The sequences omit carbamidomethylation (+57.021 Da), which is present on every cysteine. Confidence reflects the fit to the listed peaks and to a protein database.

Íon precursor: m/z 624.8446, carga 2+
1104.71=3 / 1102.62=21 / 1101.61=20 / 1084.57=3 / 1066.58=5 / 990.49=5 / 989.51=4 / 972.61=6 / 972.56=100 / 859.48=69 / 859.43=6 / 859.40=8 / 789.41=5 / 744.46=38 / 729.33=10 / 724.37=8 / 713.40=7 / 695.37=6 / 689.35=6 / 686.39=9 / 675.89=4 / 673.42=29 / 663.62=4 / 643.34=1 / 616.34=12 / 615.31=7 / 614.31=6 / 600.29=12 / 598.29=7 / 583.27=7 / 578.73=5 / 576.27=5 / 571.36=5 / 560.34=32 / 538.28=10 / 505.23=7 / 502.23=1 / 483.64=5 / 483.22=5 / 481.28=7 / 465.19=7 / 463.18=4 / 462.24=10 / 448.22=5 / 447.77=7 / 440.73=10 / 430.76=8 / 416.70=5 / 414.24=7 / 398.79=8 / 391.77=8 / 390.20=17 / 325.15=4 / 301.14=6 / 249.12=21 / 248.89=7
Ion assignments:
ion	m/z
y(5)	560.34
y(6)	673.42
y(7)	744.46
y(8)	859.48
y(9)	972.56
y(10)	1101.61
b(3)	390.20
b(4)	505.23
b(5)	576.27
b(6)	689.35
b(9)	989.51
b(10)-H2O	1084.57
a(2)	249.12
prec-NH3(2+)	616.34
internal ISNV	414.24
y(10) 13C	1102.62
Rank 1: FELDAISNVLK
Confidence in the match: 99%
Molecular formula: C57H93N13O18
Mass error: -1.2 ppm
Share of listed intensity explained: 61%
Bonds covered: 7 of 10
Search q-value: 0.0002
Order taken from the database: S7-V9, L10-K11

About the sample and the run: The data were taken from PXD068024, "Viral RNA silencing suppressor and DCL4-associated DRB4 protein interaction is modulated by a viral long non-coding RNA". The material is from Nicotiana benthamiana. Sample conditions: material: leaf; treatment: TurboID-EYFP-p14 (bait); extract: streptavidin enrichment of biotinylated proteins; dose: 200 µM biotin; time: 40 h post-infiltration plus 6 h biotin; method: timsTOF Pro 2, DDA. The digesting enzyme was trypsin.